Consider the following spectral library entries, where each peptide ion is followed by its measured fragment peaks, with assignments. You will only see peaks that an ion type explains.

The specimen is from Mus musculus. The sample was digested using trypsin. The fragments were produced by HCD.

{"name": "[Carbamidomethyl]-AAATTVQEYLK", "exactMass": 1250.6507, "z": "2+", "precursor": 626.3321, "mzs": [101.071, 102.055, 129.102, 130.086, 136.076, 147.113, 172.108, 173.128, 200.103, 201.123, 228.134, 258.108, 260.197, 271.140, 357.176, 421.171, 423.260, 458.224, 552.302, 662.352, 663.333, 680.360, 779.430, 880.476, 981.524, 1052.562, 1123.597], "intensities": [78.6, 3.5, 16.4, 9.6, 19.4, 15.4, 100.0, 5.8, 49.3, 7.2, 5.3, 9.3, 6.3, 9.1, 4.8, 8.7, 10.7, 4.4, 8.9, 3.0, 5.2, 9.9, 8.7, 9.3, 9.3, 16.1, 4.5], "annotation": ["a1", "immonium E", "y1-H2O", "y1-NH3", "immonium Y", "y1", "a2", "int TV-CO", "b2", "int TV", "int VQ", "int QE", "y2", "b3", "int VQE", "int QEY", "y3", "int TVQE", "y4", "y5-H2O", "y5-NH3", "y5", "y6", "y7", "y8", "y9", "y10"]}
Confidence in the match: strong, 85%